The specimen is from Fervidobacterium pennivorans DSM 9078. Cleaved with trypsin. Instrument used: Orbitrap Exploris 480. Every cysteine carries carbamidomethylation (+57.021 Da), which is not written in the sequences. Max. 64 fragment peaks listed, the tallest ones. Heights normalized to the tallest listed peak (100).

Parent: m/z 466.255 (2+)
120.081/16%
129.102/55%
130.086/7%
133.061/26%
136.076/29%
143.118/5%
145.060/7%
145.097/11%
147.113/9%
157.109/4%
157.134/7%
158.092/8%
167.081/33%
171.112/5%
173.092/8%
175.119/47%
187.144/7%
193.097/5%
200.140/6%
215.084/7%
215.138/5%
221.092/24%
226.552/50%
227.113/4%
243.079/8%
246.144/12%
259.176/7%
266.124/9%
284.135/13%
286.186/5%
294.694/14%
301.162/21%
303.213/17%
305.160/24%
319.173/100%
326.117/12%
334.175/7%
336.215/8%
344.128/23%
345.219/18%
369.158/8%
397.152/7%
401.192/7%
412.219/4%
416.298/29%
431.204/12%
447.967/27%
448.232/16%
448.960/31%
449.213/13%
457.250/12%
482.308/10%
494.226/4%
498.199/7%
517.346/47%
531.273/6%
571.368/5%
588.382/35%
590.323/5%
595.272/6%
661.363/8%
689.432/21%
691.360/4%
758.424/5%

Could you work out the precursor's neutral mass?
930.495 Da, which is the difference m/z − 1.00728 multiplied by 2.

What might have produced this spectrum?
(-17.03)-QMTATIKR
Probability: 0.99

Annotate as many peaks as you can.
y1 = 175.119; y2 = 303.213; y3 = 416.298; y4 = 517.346; y4^2 = 259.176; y5 = 588.382; y5^2 = 294.694; y6 = 689.432; y6^2 = 345.219; b2 = 243.079; b3 = 344.128; y1-H2O = 157.109; y1-NH3 = 158.092; y2-NH3 = 286.186; y6-H2O^2 = 336.215; b3-H2O = 326.117; b4-H2O = 397.152; b5-H2O = 498.199; a2 = 215.084; precursor-H2O^2 = 457.250

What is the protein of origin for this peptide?
Zn-dependent hydrolase, glyoxylase (Ferpe_0601, H9UB38), residues 163 to 170.

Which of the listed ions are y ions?
y1, y2, y3, y4, y5 and y6.

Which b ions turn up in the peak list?
b2 and b3.